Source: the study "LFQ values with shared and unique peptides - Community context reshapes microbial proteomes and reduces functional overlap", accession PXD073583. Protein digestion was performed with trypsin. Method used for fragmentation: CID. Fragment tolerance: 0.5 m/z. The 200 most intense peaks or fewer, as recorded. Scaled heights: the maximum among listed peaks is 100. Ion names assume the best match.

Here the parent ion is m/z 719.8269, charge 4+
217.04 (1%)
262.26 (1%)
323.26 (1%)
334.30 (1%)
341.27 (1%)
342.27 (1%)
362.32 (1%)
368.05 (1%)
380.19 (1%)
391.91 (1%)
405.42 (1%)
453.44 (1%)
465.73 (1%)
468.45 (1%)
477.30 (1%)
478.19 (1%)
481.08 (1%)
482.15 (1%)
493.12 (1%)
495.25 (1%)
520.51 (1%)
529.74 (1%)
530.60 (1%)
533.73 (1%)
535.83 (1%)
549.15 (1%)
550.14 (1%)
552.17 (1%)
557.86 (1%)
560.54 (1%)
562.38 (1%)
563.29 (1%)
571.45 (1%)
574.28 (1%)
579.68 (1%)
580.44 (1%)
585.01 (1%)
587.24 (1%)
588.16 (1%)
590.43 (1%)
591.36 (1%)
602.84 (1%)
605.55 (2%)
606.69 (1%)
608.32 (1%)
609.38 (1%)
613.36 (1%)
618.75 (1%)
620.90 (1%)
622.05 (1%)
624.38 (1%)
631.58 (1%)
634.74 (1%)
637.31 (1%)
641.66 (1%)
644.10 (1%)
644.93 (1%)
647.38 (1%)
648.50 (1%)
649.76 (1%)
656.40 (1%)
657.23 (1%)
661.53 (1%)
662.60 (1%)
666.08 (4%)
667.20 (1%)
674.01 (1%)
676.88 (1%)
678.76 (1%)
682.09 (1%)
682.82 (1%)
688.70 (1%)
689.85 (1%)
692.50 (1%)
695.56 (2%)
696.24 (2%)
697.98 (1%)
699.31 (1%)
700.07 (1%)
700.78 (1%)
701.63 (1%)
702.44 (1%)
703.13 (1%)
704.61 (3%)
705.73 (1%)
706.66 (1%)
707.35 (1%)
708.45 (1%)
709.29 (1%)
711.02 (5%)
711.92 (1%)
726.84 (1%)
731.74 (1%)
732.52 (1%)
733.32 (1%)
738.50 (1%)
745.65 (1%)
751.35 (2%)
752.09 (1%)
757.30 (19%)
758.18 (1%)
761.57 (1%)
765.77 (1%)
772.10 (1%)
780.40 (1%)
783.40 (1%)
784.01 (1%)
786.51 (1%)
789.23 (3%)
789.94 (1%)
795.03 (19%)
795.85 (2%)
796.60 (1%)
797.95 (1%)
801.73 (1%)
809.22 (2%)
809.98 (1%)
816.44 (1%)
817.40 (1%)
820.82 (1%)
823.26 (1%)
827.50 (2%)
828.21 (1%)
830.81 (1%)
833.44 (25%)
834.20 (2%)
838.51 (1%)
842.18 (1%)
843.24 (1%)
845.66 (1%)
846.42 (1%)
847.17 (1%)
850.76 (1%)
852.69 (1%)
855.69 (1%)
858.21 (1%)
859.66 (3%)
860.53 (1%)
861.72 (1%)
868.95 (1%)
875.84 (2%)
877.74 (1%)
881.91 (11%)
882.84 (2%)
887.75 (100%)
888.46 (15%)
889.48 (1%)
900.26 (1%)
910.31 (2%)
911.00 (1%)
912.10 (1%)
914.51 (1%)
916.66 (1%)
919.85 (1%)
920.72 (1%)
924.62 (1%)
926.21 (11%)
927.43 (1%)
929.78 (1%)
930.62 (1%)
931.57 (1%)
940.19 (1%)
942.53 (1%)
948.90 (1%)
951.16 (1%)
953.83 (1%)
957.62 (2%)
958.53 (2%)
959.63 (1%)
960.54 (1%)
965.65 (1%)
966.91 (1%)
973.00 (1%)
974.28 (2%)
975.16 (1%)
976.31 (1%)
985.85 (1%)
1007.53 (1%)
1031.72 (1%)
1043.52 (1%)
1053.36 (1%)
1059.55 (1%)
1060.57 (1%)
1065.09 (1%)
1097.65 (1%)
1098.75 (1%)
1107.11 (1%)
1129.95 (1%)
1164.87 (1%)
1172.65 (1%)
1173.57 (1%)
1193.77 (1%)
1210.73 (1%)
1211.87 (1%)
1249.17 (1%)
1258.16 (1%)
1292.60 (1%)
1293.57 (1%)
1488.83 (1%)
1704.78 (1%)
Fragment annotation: 859.66 -> y(14) 2+, 695.56 -> y(17) 3+, 757.30 -> y(19) 3+, 795.03 -> y(20) 3+, 833.44 -> y(21) 3+, 887.75 -> y(22) 3+, 926.21 -> y(23) 3+
Assignment: TDYDLGQHQTTSNQDLTYFDEEKK - 0.99
Modified residues: none; Molecular formula: C123H182N32O48; Calculated mass: 2875.2784 Da; Error: +0.0 ppm; Explained intensity: 54%; Backbone bonds with an ion: 7 of 23; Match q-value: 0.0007; Precursor neutral mass: 2875.278 Da; Order not fixed by the main ion series: G6-Q7, H8-T10, T11-K24